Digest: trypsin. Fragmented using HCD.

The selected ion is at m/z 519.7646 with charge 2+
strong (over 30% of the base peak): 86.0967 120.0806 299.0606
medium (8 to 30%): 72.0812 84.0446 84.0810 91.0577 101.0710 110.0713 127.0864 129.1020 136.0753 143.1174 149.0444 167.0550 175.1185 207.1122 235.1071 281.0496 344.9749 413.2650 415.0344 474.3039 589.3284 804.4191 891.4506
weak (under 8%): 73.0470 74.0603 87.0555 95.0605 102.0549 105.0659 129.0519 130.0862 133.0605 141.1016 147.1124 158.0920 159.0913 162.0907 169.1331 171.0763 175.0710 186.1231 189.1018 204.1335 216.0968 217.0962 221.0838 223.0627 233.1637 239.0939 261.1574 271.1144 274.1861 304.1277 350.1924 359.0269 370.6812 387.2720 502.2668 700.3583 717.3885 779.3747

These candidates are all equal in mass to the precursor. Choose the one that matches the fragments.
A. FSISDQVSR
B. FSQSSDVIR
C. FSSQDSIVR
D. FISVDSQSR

Option C. How many b and y ions match? 4 for A, 6 for B, 9 for C and 3 for D.

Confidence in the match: secure, 99%
Peak identities: y1 175.1185, y2 274.1861, y3 387.2720, y4 474.3039, y5 589.3284, y6 717.3885, y7 804.4191, y8 891.4506, b2 235.1071, y1-NH3 158.0920, y6-NH3 700.3583, y6-H2O^2 350.1924, b2-H2O 217.0962, b3-H2O 304.1277, a2 207.1122, SS internal 175.0710, SQ internal 216.0968, Imm-V 72.0812, Imm-Q-NH3 84.0446, Imm-L/I 86.0967, Imm-Q 101.0710, Imm-F 120.0806